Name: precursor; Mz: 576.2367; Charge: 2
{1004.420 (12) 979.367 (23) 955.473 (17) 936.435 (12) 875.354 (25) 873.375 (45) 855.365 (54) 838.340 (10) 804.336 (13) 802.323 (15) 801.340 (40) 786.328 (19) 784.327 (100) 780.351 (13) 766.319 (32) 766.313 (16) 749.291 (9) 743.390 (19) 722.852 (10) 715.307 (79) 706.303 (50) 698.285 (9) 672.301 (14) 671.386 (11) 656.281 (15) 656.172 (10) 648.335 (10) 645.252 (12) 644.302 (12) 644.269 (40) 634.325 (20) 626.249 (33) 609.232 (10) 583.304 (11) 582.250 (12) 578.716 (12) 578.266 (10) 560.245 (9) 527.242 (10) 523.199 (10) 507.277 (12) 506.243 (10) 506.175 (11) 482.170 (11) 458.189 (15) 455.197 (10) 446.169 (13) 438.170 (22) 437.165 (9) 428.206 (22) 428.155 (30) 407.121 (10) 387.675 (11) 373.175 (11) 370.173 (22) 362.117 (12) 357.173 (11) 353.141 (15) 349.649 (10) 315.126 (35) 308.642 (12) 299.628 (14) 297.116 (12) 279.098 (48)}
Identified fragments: 784.327 (b8-18), 715.307 (b7), 855.365 (b9-18), 706.303 (y7), 279.098 (y2), 873.375 (b9), 644.269 (b6), 315.126 (b3), 626.249 (b6-18), 428.155 (b4-18), 446.169 (b4), 297.116 (b3-18), 1004.420 (b10), 357.173 (internal PTAS), 437.165 (y4), 698.285 (b7-17)
Rank 1: QGEMPTASAME
P(correct): 0.99
Modified residues: none
Chemical formula: C45H74N12O19S2
Precursor mass error: -4.0 ppm
Backbone bonds with an ion: 6 of 10
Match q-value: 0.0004
Protein match: Translation initiation factor IF-3 (infC, B8H312)
Residues: 31-41
Specificity: one end was not made by the enzyme
Order not shown by the fragments: Q1-E3, P5-T6, S8-A9

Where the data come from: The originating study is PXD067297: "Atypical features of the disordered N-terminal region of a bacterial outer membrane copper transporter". Taxon: Caulobacter vibrioides NA1000. The sample: strain: NA1000; medium: PYE. Proteolysis was carried out with trypsin. Spectra from timsTOF Pro.